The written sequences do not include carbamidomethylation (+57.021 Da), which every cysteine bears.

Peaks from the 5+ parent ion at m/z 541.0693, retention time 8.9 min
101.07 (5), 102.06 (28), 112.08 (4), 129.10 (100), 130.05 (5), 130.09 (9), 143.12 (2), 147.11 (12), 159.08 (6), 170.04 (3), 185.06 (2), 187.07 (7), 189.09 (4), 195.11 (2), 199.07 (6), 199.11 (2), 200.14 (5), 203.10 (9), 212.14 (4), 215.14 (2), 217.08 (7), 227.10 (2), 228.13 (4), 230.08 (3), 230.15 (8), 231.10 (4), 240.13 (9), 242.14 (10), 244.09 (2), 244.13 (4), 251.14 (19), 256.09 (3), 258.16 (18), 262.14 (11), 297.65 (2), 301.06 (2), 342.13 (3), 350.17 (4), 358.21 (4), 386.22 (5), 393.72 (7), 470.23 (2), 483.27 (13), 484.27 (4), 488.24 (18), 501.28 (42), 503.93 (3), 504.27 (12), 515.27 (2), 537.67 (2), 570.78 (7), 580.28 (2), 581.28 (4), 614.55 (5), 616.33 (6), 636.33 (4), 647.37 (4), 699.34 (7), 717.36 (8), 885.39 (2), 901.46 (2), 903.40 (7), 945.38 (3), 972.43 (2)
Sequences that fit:
1. TKQVEKN[Deamidated]DDDQKIEQDGIKPEDK (confidence 0.50)
2. TKQVEKNDDDQ[Deamidated]KIEQDGIKPEDK (confidence 0.35)
3. something unlisted (confidence 0.15)
Localization is not certain.
Labelled peaks, assuming the first: immonium Q at 101.07, immonium E at 102.06, y1-H2O at 129.10, y1-NH3 at 130.09, y1 at 147.11, b2-H2O at 212.14, b2 at 230.15, y2-H2O at 244.13, y2 at 262.14, internal-PED at 342.13, b3 at 358.21, y7++ at 393.72, y4-H2O at 470.23, y4 at 488.24, y9++ at 515.27, p-NH3^5 at 537.67, y10-H2O++ at 570.78, y5 at 616.33, y11++ at 636.33, y8 at 901.46

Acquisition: Source organism: Homo sapiens. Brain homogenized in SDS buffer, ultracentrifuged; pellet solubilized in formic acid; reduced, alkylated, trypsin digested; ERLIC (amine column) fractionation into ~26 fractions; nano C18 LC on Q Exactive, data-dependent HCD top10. Experimental condition: run type: fraction series; material: post-mortem brain tissue; clinical group: dementia; fraction: ERLIC fraction 14. Proteolytic enzyme: trypsin. Fragmentation type: HCD.